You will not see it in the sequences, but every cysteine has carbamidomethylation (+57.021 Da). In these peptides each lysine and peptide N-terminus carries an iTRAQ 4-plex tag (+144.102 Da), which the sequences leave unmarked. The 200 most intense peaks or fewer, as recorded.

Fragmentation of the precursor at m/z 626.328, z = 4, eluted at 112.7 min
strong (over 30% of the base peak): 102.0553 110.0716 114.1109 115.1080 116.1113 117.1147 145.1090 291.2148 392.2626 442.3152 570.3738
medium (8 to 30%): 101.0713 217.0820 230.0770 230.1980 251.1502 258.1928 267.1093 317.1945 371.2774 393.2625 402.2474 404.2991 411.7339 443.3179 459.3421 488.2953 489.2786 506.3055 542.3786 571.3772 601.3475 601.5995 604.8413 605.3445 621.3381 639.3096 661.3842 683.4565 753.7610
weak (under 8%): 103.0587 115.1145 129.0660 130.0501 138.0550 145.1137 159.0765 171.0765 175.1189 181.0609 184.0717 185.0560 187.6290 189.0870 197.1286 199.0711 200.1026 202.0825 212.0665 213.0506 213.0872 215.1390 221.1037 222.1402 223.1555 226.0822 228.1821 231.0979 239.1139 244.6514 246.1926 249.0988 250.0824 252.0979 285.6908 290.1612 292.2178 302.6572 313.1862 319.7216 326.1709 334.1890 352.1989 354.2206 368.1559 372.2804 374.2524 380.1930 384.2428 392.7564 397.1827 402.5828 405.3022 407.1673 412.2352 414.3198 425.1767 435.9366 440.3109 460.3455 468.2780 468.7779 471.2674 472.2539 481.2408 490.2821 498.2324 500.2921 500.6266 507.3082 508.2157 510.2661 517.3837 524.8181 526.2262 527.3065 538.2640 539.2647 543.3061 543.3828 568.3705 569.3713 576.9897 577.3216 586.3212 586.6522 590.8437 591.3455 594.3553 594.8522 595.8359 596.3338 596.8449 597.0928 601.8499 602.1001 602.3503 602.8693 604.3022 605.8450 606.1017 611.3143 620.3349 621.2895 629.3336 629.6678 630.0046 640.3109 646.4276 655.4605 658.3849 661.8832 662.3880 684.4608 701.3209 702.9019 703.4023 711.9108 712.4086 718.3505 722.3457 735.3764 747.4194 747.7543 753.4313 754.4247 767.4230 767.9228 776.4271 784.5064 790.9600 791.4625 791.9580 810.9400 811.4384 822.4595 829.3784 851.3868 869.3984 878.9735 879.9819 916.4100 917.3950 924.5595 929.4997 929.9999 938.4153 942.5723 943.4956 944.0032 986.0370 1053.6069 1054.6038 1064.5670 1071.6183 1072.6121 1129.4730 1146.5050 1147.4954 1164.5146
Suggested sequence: ILAQITGTEHLTESENDNTK - 99%
Modified residues: only the fixed ones
Elemental formula: C100[13C]6H176N28[15N]2O39
Monoisotopic mass: 2501.2853 Da
Intensity explained: 71%
Backbone bonds with an ion: 17 of 19
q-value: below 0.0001
Taxon: Mus musculus
Neutral mass: 2501.283 Da
Stretches of unproven order: G7-T8, S14-E15
Fragment assignments: 291.21 -> y1; 392.26 -> y2; 506.31 -> y3; 621.34 -> y4; 735.38 -> y5; 258.19 -> b1; 371.28 -> b2; 442.32 -> b3; 570.37 -> b4; 683.46 -> b5; 784.51 -> b6; 942.57 -> b8; 1071.62 -> b9; 604.84 -> b10 2+; 661.38 -> b11 2+; 711.91 -> b12 2+; 776.43 -> b13 2+; 374.25 -> y2-H2O; 187.63 -> y2-H2O 2+; 488.30 -> y3-H2O; 489.28 -> y3-NH3; 244.65 -> y3-H2O 2+; 604.30 -> y4-NH3; 302.66 -> y4-NH3 2+; 718.35 -> y5-NH3; 1164.51 -> y9-NH3; 851.39 -> y14-NH3 2+; 924.56 -> b8-H2O; 1053.61 -> b9-H2O; 595.84 -> b10-H2O 2+; 702.90 -> b12-H2O 2+; 767.42 -> b13-H2O 2+; 767.92 -> b13-NH3 2+; 810.94 -> b14-H2O 2+; 230.20 -> a1; 414.32 -> a3; 542.38 -> a4; 655.46 -> a5; 159.08 -> internal TG; 189.09 -> internal ES-CO; 197.13 -> internal IT-H2O; 199.07 -> internal ES-H2O; 200.10 -> internal AQ; 202.08 -> internal ND-CO; 213.09 -> internal TE-H2O; 215.14 -> internal IT; 217.08 -> internal ES; 223.16 -> internal HL-CO; 230.08 -> internal ND; 231.10 -> internal TE; 239.11 -> internal EH-CO; 249.10 -> internal EH-H2O; 251.15 -> internal HL; 267.11 -> internal EH; 313.19 -> internal LAQ; 334.19 -> internal HLT-H2O; 352.20 -> internal HLT; 368.16 -> internal TEH; 380.19 -> internal EHL; 425.18 -> internal GTEH; 481.24 -> internal TEHL; 101.07 -> Q immonium; 102.06 -> E immonium; 110.07 -> H immonium; 145.11 -> cleaved tag; 114.11 -> reporter ion; 115.11 -> reporter ion; 115.11 -> reporter ion; 116.11 -> reporter ion; 117.11 -> reporter ion; 103.06 -> E immonium isotope; 292.22 -> y1 isotope; 372.28 -> b2 isotope; 393.26 -> y2 isotope; 443.32 -> b3 isotope; 490.28 -> y3-NH3 isotope; 507.31 -> y3 isotope; 543.38 -> a4 isotope; 571.38 -> b4 isotope; 596.33 -> b10-H2O 2+ isotope; 605.34 -> b10 2+ isotope; 605.85 -> b10 2+ 2nd isotope; 661.88 -> b11 2+ isotope; 662.39 -> b11 2+ 2nd isotope; 684.46 -> b5 isotope; 703.40 -> b12-H2O 2+ isotope; 712.41 -> b12 2+ isotope; 811.44 -> b14-H2O 2+ isotope; 1054.60 -> b9-H2O isotope; 1072.61 -> b9 isotope

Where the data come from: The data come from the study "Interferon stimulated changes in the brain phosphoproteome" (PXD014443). Material from Mus musculus was analysed. Sample conditions: material: primary astrocytes; extract: singly phosphorylated peptides; fraction: 2. Protein cleavage by trypsin. The peptides were measured on Q Exactive.